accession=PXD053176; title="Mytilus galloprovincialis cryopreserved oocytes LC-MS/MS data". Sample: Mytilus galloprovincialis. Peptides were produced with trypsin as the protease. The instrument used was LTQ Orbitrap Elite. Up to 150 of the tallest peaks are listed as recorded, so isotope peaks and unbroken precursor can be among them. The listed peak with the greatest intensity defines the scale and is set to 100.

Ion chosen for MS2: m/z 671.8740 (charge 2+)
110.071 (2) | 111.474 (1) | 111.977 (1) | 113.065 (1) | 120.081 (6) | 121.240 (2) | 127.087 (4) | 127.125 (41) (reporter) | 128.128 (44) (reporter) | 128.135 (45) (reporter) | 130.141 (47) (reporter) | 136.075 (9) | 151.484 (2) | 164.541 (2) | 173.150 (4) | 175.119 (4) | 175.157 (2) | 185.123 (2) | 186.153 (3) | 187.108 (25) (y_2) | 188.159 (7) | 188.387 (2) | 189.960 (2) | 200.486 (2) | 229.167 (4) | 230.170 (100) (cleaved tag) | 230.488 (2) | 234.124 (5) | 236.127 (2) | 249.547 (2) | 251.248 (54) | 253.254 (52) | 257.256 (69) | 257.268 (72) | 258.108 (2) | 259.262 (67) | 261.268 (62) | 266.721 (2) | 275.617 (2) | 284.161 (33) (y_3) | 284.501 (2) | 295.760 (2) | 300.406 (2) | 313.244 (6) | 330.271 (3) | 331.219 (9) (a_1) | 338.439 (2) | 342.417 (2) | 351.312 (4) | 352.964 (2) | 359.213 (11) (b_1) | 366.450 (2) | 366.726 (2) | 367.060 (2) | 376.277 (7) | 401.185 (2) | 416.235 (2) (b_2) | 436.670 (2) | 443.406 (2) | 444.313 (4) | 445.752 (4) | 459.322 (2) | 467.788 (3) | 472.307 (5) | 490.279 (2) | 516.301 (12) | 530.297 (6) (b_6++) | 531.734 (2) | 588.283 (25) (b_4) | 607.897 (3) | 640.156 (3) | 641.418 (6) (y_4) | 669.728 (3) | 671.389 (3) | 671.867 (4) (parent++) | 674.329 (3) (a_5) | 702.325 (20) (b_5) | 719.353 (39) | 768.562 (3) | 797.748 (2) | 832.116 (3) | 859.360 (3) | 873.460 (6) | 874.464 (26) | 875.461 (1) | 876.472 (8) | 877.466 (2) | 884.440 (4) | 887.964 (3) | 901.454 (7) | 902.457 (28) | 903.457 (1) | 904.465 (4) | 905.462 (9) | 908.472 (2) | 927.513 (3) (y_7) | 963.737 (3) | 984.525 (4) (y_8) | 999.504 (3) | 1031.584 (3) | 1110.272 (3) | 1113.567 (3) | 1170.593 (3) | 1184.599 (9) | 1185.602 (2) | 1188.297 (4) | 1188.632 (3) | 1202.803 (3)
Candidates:
1. (tmt)-EGGDNK(tmt)PPA: 90%
Theoretical neutral mass: 1341.7294 Da | Explained intensity: 37% | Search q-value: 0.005 | From protein: Multiple coagulation factor deficiency protein 2 (MGAL_10B026865, A0A8B6D0Z0) | Location: 261-269 | Protein's organism: Mytilus galloprovincialis | Neutral mass: 1341.733 Da